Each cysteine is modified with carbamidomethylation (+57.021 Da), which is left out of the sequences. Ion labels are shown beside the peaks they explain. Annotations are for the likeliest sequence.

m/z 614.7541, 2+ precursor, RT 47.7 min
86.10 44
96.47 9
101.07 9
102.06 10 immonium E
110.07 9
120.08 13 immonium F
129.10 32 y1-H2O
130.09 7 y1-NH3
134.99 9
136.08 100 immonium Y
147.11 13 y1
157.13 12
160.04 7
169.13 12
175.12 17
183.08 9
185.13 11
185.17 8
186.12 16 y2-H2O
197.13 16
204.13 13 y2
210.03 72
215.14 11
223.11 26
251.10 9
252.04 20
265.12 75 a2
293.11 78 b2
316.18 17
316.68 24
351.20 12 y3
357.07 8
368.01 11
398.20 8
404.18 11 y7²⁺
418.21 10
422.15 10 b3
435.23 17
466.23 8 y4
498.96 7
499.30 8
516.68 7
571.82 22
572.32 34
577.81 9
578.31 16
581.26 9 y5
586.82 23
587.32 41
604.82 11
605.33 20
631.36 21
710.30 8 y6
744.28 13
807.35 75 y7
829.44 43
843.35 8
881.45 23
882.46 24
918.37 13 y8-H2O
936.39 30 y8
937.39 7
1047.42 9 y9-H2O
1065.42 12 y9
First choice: YEEPEDDFGK
How sure: high
Mods: none
Formula: C54H73N11O22
Monoisotopic mass: 1227.4932 Da
Mass error: +0.4 ppm
Bonds covered: 9 of 9
From protein: glucuronosyltransferase (WBGene00104261, A0A2A6CW86)
Species: Pristionchus pacificus
Precursor neutral mass: 1227.494 Da
Residues whose order the peaks leave open: none

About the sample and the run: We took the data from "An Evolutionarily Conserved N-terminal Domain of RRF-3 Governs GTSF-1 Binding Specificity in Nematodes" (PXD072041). Organisms in this study: Caenorhabditis briggsae and Pristionchus pacificus. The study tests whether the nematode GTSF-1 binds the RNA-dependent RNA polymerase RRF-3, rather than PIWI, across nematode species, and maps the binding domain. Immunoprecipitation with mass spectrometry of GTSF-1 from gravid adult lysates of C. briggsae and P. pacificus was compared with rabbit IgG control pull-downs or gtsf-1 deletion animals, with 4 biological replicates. Recorded for this sample: material: whole animals (gravid adults); genotype: wild type; treatment: IgG control (rabbit IgG); time: adult; extract: immunoprecipitation. Protease for the digest: trypsin. Recorded with HCD fragmentation (instrument: Q Exactive Plus).